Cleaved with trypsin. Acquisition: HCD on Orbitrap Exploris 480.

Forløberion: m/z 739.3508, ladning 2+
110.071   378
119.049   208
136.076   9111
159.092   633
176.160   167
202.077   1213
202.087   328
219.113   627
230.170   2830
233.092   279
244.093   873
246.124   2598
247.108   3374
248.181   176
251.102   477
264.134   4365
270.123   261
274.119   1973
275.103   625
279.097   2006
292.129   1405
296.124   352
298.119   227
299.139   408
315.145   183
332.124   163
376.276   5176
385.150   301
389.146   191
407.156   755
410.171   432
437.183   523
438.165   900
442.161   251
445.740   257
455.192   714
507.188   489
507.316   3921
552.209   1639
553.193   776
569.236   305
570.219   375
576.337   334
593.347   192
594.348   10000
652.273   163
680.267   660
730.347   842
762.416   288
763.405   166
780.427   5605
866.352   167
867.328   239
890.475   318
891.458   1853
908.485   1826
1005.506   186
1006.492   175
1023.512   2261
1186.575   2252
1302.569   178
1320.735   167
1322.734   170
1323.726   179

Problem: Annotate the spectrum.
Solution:
376.276 → y1 +K(+229.16)
507.316 → y2 +M
594.348 → y3 +S
780.427 → y4 +W
908.485 → y5 +Q
1023.512 → y6 +D
1186.575 → y7 +Y
292.129 → b2 +QY
455.192 → b3 +Y
570.219 → b4 +D
576.337 → y3-H2O
762.416 → y4-H2O
763.405 → y4-NH3
890.475 → y5-H2O
891.458 → y5-NH3
445.740 → y5-H2O^2
1005.506 → y6-H2O
1006.492 → y6-NH3
274.119 → b2-H2O
275.103 → b2-NH3
437.183 → b3-H2O
438.165 → b3-NH3
552.209 → b4-H2O
553.193 → b4-NH3
680.267 → b5-H2O
866.352 → b6-H2O
867.328 → b6-NH3
264.134 → a2
730.347 → prec-H2O^2
244.093 → int. DQ
251.102 → int. YD-CO
279.097 → int. YD
315.145 → int. QW
407.156 → int. YDQ
442.161 → int. YYD
136.076 → immonium Y
159.092 → immonium W
230.170 → whole tag

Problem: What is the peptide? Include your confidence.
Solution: QYYDQWSMK(+229.16)
Confidence in the match: 0.99

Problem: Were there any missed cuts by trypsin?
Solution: Zero.

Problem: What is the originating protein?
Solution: M1 family peptidase (EG352_15875, A0AAD0YXY1, Chryseobacterium indologenes), residues 462 to 470 (shared; other genes: 1).

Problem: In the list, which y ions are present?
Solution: y1, y2, y3, y4, y5, y6 and y7.